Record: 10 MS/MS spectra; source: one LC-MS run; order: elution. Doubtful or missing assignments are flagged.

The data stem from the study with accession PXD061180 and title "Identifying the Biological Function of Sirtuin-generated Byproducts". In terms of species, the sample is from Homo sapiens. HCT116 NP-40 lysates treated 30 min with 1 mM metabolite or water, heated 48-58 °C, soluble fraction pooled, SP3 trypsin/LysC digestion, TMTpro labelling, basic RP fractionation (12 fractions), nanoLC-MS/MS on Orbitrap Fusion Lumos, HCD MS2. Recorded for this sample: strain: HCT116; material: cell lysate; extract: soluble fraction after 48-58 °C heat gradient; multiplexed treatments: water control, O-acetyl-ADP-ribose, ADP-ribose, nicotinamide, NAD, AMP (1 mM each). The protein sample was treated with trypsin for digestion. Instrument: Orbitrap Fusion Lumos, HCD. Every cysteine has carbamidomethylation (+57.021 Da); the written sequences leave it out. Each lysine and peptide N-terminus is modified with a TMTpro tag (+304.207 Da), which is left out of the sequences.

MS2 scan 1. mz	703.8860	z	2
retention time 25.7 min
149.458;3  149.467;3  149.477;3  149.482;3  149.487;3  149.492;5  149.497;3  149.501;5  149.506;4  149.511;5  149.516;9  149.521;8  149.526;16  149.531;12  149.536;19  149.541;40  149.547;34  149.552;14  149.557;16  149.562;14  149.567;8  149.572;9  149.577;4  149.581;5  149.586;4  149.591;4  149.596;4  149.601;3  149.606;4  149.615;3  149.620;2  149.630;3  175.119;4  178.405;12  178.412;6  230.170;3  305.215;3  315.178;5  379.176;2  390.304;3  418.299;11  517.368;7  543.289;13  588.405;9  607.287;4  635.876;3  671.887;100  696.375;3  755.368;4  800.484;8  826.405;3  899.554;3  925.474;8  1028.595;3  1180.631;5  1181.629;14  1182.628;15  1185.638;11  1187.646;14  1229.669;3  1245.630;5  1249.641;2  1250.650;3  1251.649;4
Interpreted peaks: 175.12 y1 +R, 379.18 y3 +GM[Oxidation], 607.29 y5 +VE, 418.30 b1 +L, 517.37 b2 +V, 588.41 b3 +A, 800.48 b5 +PD, 899.55 b6 +V, 1028.60 b7 +E, 315.18 y3-CH4SO, 543.29 y5-CH4SO, 755.37 y7-CH4SO, 826.41 y8-CH4SO, 925.47 y9-CH4SO, 390.30 a1, 671.89 prec-CH4SO++, 305.22 tag ion
Rank 1: LVAPDVEGM[Oxidation]R
Match confidence: good

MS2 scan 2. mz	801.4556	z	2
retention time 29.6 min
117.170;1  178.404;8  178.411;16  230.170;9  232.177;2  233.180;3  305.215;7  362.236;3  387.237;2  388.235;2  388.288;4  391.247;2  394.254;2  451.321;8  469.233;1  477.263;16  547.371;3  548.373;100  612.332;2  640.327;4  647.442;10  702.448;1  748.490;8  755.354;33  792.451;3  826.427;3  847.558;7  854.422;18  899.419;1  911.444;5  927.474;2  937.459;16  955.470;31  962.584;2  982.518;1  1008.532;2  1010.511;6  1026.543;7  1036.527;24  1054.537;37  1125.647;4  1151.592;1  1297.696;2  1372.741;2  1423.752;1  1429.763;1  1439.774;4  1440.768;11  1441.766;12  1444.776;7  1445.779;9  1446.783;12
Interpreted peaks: 451.32 y1 +K, 548.37 y2 +P, 647.44 y3 +V, 748.49 y4 +T, 847.56 y5 +V, 962.58 y6 +D, 1125.65 y7 +Y, 362.24 b1 +G, 477.26 b2 +D, 640.33 b3 +Y, 755.35 b4 +D, 854.42 b5 +V, 955.47 b6 +T, 1054.54 b7 +V, 1151.59 b8 +P, 937.46 b6-H2O, 1036.53 b7-H2O, 612.33 a3, 826.43 a5, 927.47 a6, 1026.54 a7, 792.45 prec-H2O++, 305.22 tag ion
Rank 1: GDYDVTVPK
Match confidence: firm

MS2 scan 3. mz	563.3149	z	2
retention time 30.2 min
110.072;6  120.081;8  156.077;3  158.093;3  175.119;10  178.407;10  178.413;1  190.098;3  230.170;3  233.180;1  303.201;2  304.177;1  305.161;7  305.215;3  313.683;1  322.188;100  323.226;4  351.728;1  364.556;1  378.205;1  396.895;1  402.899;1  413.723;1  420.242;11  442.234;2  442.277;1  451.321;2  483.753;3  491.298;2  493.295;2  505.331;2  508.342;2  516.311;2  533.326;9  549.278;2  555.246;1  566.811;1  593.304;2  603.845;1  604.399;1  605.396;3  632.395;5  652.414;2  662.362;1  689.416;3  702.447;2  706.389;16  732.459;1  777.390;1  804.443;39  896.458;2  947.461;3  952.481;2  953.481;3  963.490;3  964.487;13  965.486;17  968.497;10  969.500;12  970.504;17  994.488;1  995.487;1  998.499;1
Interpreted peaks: 175.12 y1 +R, 322.19 y2 +F, 593.30 y5 +VGD, 706.39 y6 +I, 420.24 b1 +D, 533.33 b2 +I, 632.40 b3 +V, 689.42 b4 +G, 804.44 b5 +D, 158.09 y1-NH3, 304.18 y2-H2O, 305.16 y2-NH3, 505.33 a2, 604.40 a3, 120.08 imm. F, 305.22 tag ion
Rank 1: DIVGDFR
Match confidence: firm

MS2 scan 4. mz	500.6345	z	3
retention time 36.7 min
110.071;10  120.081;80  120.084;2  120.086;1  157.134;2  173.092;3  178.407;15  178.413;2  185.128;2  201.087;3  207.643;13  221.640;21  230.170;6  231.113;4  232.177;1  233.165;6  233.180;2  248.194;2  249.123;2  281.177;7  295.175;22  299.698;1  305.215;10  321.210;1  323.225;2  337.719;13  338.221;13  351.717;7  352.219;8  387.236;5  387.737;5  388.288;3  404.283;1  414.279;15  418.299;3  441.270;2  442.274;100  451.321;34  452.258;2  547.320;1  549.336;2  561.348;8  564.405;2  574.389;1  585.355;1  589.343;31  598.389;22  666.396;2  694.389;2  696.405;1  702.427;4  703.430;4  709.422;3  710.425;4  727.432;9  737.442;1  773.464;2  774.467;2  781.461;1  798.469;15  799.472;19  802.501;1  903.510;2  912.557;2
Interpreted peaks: 451.32 y1 +K, 598.39 y2 +F, 299.70 y2++, 727.43 y3 +E, 798.47 y4 +A, 418.30 b1 +L, 702.43 b3 +FH, 351.72 b3++, 773.46 b4 +A, 387.24 b4++, 709.42 y3-H2O, 110.07 imm. H, 120.08 imm. F, 305.22 tag ion, 774.47 b4 isotope
Rank 1: LFHAEFK
Match confidence: tentative
Close rivals: LFAHEFK [speculative]
Two adjacent residues could be the other way round.

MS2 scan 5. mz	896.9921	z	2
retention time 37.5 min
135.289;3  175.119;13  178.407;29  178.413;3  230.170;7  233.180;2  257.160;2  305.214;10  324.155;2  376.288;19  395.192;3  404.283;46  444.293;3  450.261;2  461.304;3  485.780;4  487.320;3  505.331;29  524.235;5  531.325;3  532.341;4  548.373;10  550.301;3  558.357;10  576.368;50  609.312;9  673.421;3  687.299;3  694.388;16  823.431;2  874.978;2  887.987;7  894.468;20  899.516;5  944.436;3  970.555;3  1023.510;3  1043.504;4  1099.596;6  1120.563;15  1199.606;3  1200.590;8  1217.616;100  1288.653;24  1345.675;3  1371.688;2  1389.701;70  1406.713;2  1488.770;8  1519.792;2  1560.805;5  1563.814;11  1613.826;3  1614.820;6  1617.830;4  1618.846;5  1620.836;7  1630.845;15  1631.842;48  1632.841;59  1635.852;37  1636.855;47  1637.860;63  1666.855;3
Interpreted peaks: 175.12 y1 +R, 444.29 y4 +GLV, 531.33 y5 +S, 694.39 y6 +Y, 823.43 y7 +E, 894.47 y8 +A, 1023.51 y9 +E, 1120.56 y10 +P, 1217.62 y11 +P, 609.31 y11++, 1288.65 y12 +A, 1389.70 y13 +T, 404.28 b1 +V, 505.33 b2 +T, 576.37 b3 +A, 673.42 b4 +P, 899.52 b6 +PE, 970.56 b7 +A, 1099.60 b8 +E, 1406.71 b11 +YSG, 1519.79 b12 +L, 257.16 y2-NH3, 1199.61 y11-H2O, 1200.59 y11-NH3, 1371.69 y13-H2O, 487.32 b2-H2O, 558.36 b3-H2O, 376.29 a1, 548.37 a3, 887.99 prec-H2O++, 324.16 internal PPE, 395.19 internal APPE, 524.24 internal PPEAE, 687.30 internal PPEAEY, 305.21 tag ion
Rank 1: VTAPPEAEYSGLVR
Match confidence: firm

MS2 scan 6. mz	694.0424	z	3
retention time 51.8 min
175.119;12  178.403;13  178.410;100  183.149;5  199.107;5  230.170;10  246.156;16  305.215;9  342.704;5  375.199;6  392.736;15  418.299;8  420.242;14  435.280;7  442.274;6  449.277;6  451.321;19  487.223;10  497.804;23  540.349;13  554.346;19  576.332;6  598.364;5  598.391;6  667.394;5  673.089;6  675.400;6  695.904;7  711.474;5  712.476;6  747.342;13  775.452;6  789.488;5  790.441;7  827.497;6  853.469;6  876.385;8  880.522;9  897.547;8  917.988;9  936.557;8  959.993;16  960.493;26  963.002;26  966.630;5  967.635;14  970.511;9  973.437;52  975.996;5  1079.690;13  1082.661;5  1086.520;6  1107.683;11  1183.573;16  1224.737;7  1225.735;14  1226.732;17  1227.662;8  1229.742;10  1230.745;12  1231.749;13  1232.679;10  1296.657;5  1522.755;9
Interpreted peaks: 175.12 y1 +R, 246.16 y2 +A, 375.20 y3 +E, 747.34 y6 +GWE, 876.39 y7 +E, 973.44 y8 +P, 487.22 y8++, 1086.52 y9 +L, 1183.57 y10 +P, 1296.66 y11 +L, 1522.76 y13 +PE, 392.74 b4++, 897.55 b5 +L, 449.28 b5++, 497.80 b6++ +P, 1107.68 b7 +L, 554.35 b7++, 667.39 b9++ +PE, 695.90 b10++ +G, 853.47 b12++ +WE, 917.99 b13++ +E, 880.52 b5-NH3, 1079.69 a7, 305.22 tag ion
Rank 1: PRPELPLPEGWEEAR
Match confidence: firm
Apparently also in the isolation window: DGVVLFK (2+, m/z 693.44): 451.32 y1, 576.33 b3, 598.39 y2, 675.40 b4, 711.47 y3, 966.63 y6

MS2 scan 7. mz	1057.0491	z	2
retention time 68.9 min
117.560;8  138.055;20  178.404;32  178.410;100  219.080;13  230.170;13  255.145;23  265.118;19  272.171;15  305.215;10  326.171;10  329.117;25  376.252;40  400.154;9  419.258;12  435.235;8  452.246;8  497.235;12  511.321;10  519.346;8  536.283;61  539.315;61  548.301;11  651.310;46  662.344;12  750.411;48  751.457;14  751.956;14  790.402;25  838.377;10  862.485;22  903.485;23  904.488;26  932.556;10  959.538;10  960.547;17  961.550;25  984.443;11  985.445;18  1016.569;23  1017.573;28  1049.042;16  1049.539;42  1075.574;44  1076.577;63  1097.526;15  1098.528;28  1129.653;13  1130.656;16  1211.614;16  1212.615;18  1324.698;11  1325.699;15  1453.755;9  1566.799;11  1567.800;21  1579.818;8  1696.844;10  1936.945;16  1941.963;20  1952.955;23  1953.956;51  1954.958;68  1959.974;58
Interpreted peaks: 272.17 y2 +PR, 435.24 y3 +Y, 536.28 y4 +T, 651.31 y5 +D, 984.44 y8 +FAD, 1097.53 y9 +I, 419.26 b1 +N, 548.30 b2 +E, 662.34 b3 +N, 790.40 b4 +Q, 903.49 b5 +L, 1016.57 b6 +I, 1129.65 b7 +I, 255.15 y2-NH3, 305.22 tag ion, 904.49 b5 isotope, 1017.57 b6 isotope, 1130.66 b7 isotope
Rank 1: NENQLIIFADDTYPR
Match confidence: firm

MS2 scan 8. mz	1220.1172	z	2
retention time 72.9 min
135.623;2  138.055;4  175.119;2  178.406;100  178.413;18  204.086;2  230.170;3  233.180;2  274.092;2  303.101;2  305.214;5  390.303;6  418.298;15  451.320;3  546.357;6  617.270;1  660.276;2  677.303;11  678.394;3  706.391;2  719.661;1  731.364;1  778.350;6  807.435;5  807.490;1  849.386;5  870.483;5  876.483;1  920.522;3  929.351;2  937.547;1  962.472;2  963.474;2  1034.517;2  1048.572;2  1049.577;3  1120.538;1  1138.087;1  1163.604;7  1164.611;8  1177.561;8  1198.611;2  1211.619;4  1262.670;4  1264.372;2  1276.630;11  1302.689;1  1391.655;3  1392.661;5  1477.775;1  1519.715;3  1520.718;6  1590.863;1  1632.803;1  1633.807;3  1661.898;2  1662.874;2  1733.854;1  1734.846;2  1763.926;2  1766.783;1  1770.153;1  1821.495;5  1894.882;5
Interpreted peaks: 175.12 y1 +R, 677.30 y6, 778.35 y7 +T, 849.39 y8 +A, 962.47 y9 +L, 1120.54 y11 +SA, 1177.56 y12 +G, 1276.63 y13 +V, 1391.66 y14 +D, 1519.72 y15 +Q, 1632.80 y16 +L, 1733.85 y17 +T, 418.30 b1 +I, 546.36 b2 +Q, 706.39 b3 +C, 807.44 b4 +T, 920.52 b5 +L, 1048.57 b6 +Q, 1163.60 b7 +D, 1262.67 b8 +V, 1477.78 b11 +GSA, 1661.90 b13 +LA, 660.28 y6-NH3, 390.30 a1, 678.39 a3, 305.21 tag ion, 963.47 y9 isotope, 1049.58 b6 isotope, 1164.61 b7 isotope, 1734.85 y17 isotope
Rank 1: IQCTLQDVGSALATPCSSAR
Match confidence: firm

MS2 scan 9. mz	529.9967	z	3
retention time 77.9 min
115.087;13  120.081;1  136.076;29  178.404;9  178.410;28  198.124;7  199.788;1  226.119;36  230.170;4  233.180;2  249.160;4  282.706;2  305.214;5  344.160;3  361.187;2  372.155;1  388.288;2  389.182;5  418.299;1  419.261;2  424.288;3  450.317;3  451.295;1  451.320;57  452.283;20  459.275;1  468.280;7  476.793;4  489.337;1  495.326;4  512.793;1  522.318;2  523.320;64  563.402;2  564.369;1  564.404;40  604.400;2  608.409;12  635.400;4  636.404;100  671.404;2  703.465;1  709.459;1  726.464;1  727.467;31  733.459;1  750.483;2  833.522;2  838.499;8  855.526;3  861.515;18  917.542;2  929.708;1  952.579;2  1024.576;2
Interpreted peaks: 451.32 y1 +K, 564.40 y2 +L, 282.71 y2++, 727.47 y3 +Y, 855.53 y4 +Q, 952.58 y5 +P, 476.79 y5++, 452.28 b1 +F, 523.32 b2 +A, 636.40 b3 +L, 733.46 b4 +P, 861.52 b5 +Q, 1024.58 b6 +Y, 709.46 y3-H2O, 838.50 y4-NH3, 468.28 y5-NH3++, 424.29 a1, 495.33 a2, 608.41 a3, 833.52 a5, 198.12 internal PQ-CO, 226.12 internal PQ, 389.18 internal PQY, 120.08 imm. F, 136.08 imm. Y, 305.21 tag ion
Rank 1: FALPQYLK
Match confidence: firm

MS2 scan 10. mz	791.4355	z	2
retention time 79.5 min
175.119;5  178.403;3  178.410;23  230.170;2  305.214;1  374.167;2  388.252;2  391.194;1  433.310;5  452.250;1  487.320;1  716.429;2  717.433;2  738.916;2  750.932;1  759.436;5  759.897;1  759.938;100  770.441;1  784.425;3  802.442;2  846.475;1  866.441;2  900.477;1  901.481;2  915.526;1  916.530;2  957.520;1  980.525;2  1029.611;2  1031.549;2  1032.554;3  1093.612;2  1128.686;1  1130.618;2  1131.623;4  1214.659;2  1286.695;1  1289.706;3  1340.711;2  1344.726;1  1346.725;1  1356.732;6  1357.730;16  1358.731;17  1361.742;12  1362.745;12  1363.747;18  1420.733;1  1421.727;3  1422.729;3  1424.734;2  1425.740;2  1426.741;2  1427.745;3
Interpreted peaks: 175.12 y1 +R, 391.19 y3 +SE, 716.43 y6 +ILV, 1031.55 y8 +WE, 1130.62 y9 +V, 452.25 b1 +M[Oxidation], 866.44 b4 +VWE, 374.17 y3-NH3, 487.32 b2-CH4SO, 802.44 b4-CH4SO, 915.53 b5-CH4SO, 759.44 prec-CH4SO++, 305.21 tag ion
Rank 1: M[Oxidation]VWEILVSER
Match confidence: good